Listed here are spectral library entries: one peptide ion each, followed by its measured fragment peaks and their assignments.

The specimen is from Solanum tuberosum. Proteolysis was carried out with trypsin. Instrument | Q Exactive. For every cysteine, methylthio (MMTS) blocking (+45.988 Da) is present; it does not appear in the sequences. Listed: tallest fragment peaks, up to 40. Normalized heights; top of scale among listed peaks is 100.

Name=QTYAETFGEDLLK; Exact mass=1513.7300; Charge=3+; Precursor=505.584
       MZ rel. int. Annotation
  101.076         7
  102.057        11
  103.055         4
  110.072        11
  120.082       100 immonium F
  129.098        19
  130.077        13
  136.077        20 immonium Y
  143.100         8
  147.109        17
  157.104         4
  159.085         5
  167.063         9
  173.120         4
  175.111         4
  185.106         6
  187.084         6
  201.105         8
  207.112         4 int(YA-CO)
  212.103         7    b2-H2O
  213.094         4
  221.129         5
  230.113         6        b2
  235.108         4   int(YA)
  260.196         9        y2
  284.127         4
  302.102        14
  358.137         4
  359.031        28
  373.272         5
  375.165         5    b3-H2O
  387.189         6
  415.183         6 int(GEDL)
  429.097         4
  446.199         6    b4-H2O
  464.211         4        b4
  488.309         5        y4
  575.246         4    b5-H2O
  674.371        27        y6
  821.440         6        y7
Estimated confidence: confident, 99%

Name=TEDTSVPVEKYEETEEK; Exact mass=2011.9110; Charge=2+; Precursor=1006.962
       MZ rel. int. Annotation
  129.103        17    y1-H2O
  130.082         8
  147.109        13
  169.126        10
  175.102         9
  203.103        14        a2
  217.083        13   int(DT)
  231.098        31        b2
  240.133         9
  258.144        13    y2-H2O
  270.145        11
  276.156        11        y2
  286.106        12
  326.172         9  int(PVE)
  328.117        11    b3-H2O
  346.125        31        b3
  385.173         8
  447.174        15        b4
  454.246        11
  481.158        10
  498.182        19
  506.250         9        y4
  516.194        26    b5-H2O
  534.205        12        b5
  597.251        12
  600.271        14
  615.262        19    b6-H2O
  680.851        59
  690.829        20    y11 2+
  746.355         8
  761.430        19
  764.326         8        y6
  875.417        10
  927.393        14        y7
 1055.490        11        y8
 1105.505        10
 1184.533        11        y9
 1234.547         9
 1360.685        11
 1380.653       100       y11
Estimated confidence: confident, 99%

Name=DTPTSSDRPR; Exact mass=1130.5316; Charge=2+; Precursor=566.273
       MZ rel. int. Annotation
  102.058        12
  110.073        40
  112.061        61
  127.056        15
  129.101        75
  130.078        22
  136.064        69
  144.066        24
  147.109        28
  150.078        16
  152.058       100
  166.067        12
  171.097        27
  175.114        50
  189.088        37        a2
  199.103        25
  214.641        11
  217.083        13        b2
  226.139        12
  231.072        16
  249.054        49
  251.122        25
  256.094        18
  267.066        41
  272.170        37        y2
  428.271        55        y3
  449.724        20 y8-NH3 2+
  458.237        80     y8 2+
  486.748        24
  488.198        22 int(PTSSD)
  508.761        74     y9 2+
  557.268        23 prec-H2O 2+
  647.997        13
  700.339        20    y6-NH3
  717.362        13        y6
  788.378        20
  801.385        20    y7-NH3
  818.410        14        y7
  898.443        16    y8-NH3
  915.465        19        y8
Estimated confidence: confident, 99%